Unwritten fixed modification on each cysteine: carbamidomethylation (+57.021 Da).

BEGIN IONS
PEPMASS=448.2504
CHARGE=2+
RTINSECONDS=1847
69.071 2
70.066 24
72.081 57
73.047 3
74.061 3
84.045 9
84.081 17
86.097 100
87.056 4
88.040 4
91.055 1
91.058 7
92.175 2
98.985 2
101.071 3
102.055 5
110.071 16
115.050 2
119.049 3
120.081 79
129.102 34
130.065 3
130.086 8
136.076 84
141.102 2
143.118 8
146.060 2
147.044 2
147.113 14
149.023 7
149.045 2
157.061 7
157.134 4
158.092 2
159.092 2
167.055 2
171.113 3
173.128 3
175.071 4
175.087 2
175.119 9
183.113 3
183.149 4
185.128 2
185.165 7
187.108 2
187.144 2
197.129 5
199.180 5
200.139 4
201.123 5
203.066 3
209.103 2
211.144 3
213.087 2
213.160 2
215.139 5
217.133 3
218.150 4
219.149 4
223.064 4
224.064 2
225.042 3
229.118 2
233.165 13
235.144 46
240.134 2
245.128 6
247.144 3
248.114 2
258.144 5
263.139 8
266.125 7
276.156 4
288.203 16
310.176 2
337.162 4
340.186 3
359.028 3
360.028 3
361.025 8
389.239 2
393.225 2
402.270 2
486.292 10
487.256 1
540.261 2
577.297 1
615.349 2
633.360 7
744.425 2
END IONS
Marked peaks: imm P 70.07; imm V 72.08; imm E-H2O 84.05; imm K-NH3 84.08; imm L/I 86.10; imm E 102.06; imm F 120.08; y1-H2O 129.10; y1-NH3 130.09; imm Y 136.08; y1 147.11; int(PL-CO) 183.15; int(PL) 211.14; int(VF-CO) 219.15; a2 235.14; b2-H2O 245.13; int(VF) 247.14; y2-H2O 258.14; b2 263.14; y2 276.16; int(PLE) 340.19; y3 389.24; y4 486.29; int(FPLE) 487.26; y5-H2O 615.35; y5 633.36
Rank 1: YVFPLEK
Probability: 0.99
Lower-ranked matches: none found
Mass error: +1.3 ppm
Bond coverage: 5 of 6
Source protein: Amidohydrolase (VSAL_I1326, B6EKC7)
Residues: 114-120
Residues whose order the peaks leave open: Y1-V2

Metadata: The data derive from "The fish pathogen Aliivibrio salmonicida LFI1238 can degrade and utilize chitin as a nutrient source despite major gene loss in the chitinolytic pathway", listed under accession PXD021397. The origin of the sample is Aliivibrio salmonicida LFI1238. The sample: strain: LFI1238; medium: minimal medium with 1% beta-chitin as sole carbon source; time: mid-exponential phase. Digestion enzyme: trypsin. These are HCD spectra acquired on Q Exactive.